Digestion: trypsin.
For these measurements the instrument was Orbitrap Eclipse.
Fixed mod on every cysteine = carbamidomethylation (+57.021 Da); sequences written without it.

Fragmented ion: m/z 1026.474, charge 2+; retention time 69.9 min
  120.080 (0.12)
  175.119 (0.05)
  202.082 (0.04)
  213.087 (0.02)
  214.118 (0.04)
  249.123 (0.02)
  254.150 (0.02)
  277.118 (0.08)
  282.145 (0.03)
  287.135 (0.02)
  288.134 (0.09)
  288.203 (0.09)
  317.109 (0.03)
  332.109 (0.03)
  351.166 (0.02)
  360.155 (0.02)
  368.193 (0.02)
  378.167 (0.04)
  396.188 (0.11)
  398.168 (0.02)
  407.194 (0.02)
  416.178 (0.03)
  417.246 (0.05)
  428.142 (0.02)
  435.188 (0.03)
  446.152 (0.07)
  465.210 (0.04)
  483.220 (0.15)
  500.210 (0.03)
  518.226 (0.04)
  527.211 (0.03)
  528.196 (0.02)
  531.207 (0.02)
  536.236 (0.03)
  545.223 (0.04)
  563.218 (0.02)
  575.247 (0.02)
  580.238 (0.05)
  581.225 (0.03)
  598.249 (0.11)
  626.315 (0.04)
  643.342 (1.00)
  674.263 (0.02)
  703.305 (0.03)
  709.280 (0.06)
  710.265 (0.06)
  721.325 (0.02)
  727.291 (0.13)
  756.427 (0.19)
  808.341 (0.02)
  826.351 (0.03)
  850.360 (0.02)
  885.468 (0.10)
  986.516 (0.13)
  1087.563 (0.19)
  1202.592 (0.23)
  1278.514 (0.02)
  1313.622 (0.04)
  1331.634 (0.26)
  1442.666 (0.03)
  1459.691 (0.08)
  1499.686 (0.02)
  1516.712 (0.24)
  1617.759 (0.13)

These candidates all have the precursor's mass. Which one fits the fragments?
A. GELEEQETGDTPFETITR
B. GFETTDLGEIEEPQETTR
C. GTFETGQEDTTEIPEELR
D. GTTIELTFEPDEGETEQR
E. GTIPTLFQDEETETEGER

C. Ion matches (b and y): 1 for A, 5 for B, 16 for C, 1 for D and 1 for E.

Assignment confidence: 99%
Peak annotations:
y1: 175.119
y2: 288.203
y3: 417.246
y5: 643.342
y6: 756.427
y7: 885.468
y8: 986.516
y9: 1087.563
y10: 1202.592
y11: 1331.634
y12: 1459.691
y13: 1516.712
y14: 1617.759
b4: 435.188
b5: 536.236
b8: 850.360
y5-NH3: 626.315
y11-H2O: 1313.622
y12-NH3: 1442.666
y13-NH3: 1499.686
b3-H2O: 288.134
b5-H2O: 518.226
b6-H2O: 575.247
b7-H2O: 703.305
b12-H2O: 1278.514
a4: 407.194
internal TF: 249.123
internal FE: 277.118
internal TGQ: 287.135
internal TFE-H2O: 360.155
internal TFE: 378.167
internal ETGQ: 416.178
immonium F: 120.080